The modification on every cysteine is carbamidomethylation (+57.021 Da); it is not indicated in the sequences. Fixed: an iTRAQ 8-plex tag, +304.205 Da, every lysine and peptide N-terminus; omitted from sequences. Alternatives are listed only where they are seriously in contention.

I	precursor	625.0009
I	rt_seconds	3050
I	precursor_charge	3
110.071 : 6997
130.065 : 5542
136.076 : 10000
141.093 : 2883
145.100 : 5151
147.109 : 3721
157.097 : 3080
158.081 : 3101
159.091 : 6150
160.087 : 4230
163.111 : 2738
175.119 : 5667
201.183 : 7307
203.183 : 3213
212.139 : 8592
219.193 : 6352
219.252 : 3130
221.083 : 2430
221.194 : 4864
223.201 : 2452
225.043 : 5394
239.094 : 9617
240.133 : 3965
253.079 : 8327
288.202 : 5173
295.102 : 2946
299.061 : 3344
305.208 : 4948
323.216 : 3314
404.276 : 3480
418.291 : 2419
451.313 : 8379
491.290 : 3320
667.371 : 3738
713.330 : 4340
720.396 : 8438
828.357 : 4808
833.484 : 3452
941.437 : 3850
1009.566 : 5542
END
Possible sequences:
#1 WTQLVLDAENHSR | very strong
Explained intensity: 24% | Precursor neutral mass: 1871.981 Da | Residues the ladder does not order: T2-Q3, A8-S12
Peak annotations: immonium H = 110.071; immonium W = 159.091; y1+ = 175.119; b1+ = 491.290; y6+ = 713.330; b3+ = 720.396; y7+ = 828.357; b4+ = 833.484; y8+ = 941.437

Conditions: The sample comes from Penaeus vannamei. Protein cleavage by trypsin. The spectra were recorded on Q Exactive HF.